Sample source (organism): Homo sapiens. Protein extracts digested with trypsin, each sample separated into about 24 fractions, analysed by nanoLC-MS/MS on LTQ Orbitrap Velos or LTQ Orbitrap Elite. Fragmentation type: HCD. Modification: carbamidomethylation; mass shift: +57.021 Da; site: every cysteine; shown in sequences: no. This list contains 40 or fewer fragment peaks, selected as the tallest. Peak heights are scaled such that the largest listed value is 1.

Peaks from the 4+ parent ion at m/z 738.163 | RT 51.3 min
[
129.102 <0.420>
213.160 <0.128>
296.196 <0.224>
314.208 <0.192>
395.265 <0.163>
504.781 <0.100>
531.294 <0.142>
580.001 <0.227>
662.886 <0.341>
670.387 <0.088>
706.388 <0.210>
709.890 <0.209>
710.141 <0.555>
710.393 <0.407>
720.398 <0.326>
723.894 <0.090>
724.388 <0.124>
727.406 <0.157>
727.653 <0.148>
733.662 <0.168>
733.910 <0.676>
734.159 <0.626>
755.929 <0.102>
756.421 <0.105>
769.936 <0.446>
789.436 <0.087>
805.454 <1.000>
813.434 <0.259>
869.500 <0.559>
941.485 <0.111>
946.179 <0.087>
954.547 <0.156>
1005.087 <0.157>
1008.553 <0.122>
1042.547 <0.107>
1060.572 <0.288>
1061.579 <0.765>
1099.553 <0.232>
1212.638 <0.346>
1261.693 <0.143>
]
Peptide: ISVREPMQTGIKAVDSLVPIGRGQREL
ID confidence: 90%
Modified residues: none
Calculated monoisotopic mass: 2948.6230 Da
Share of listed intensity explained: 72%
Backbone bonds with an ion: 10 of 26
Source protein: ATP synthase F(1) complex subunit alpha, mitochondrial (ATP5F1A, P25705)
Residues: 183-209
Residues whose order the peaks leave open: S2-M7, S16-L27
Peaks accounted for:
662.886 y12 2+
720.398 y13 2+
769.936 y14 2+
805.454 y15 2+
869.500 y16 2+
580.001 y16 3+
954.547 y18 2+
1005.087 y19 2+
670.387 y19 3+
946.179 y26 3+
709.890 y26 4+
813.434 b7
941.485 b8
1042.547 b9
1099.553 b10
1212.638 b11
706.388 b13 2+
755.929 b14 2+
1008.553 y9-NH3
504.781 y9-NH3 2+
733.662 p-H2O 4+
733.910 p-NH3 4+
213.160 int(LV)
710.141 y26 4+ isotope
710.393 y26 4+ 2nd isotope
734.159 p-NH3 4+ isotope